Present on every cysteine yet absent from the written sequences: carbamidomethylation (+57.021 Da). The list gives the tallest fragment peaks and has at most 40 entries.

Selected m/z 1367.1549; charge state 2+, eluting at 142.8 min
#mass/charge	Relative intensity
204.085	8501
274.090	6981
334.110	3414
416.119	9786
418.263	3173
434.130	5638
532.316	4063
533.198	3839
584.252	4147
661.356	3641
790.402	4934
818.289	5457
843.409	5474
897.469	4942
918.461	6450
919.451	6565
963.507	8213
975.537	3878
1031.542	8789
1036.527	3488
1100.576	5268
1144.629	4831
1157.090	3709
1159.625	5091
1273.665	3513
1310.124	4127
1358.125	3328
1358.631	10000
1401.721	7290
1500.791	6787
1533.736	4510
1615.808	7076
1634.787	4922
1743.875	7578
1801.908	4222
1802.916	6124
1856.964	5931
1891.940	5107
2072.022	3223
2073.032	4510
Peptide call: DCSAVESQLQDVQELLQEETRQK
Estimated confidence: confident, 99%
Not ruled out: none in contention
Elemental formula: C111H185N33O45S; Error: +1.1 ppm; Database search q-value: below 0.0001; Protein: Myosin-9 (MYH9, A0A671YF00); Stretches of unproven order: D1-A4, S7-Q8, T20-K23
Marked peaks:
prec-NH3^2+: 1358.631
b4-H2O: 416.119
y8: 1031.542
y14: 1743.875
y11: 1401.721
y13: 1615.808
y12: 1500.791
y7: 918.461
y15: 1856.964
b4: 434.130
y6: 790.402
y9: 1144.629
y4: 532.316
b5: 533.198
y5: 661.356
y10: 1273.665
y17^2+: 1036.527
Probably co-isolated: YVWASHVGGTFTNITPEEIDVLTGK/2 at m/z 1367.70, with y4 418.263, b7 843.409, y10 1100.576, b14 1533.736, b15 1634.787, y18 1891.940

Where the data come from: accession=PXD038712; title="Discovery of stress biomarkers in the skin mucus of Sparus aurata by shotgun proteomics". Species sampled: Sparus aurata. Protease used: trypsin. Acquisition was done on Q Exactive.